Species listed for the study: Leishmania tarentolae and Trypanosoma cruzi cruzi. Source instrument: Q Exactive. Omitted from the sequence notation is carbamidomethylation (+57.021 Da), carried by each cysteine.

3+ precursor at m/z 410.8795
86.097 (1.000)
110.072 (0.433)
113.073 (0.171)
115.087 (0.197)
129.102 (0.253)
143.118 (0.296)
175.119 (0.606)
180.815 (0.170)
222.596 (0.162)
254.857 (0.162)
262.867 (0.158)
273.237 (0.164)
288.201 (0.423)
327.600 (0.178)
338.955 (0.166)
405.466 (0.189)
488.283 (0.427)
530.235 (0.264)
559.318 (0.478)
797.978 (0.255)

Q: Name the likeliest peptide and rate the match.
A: M[+15.9949]RPEAAAAELR
Chance of being right: 0.99

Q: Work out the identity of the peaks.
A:
- imm(L/I), 86.097
- y1, 175.119
- y2, 288.201
- y4, 488.283
- b4, 530.235
- y5, 559.318

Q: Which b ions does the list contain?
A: b4.

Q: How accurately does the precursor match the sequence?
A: Calculated m/z 410.8802 implies an error of -1.6 ppm.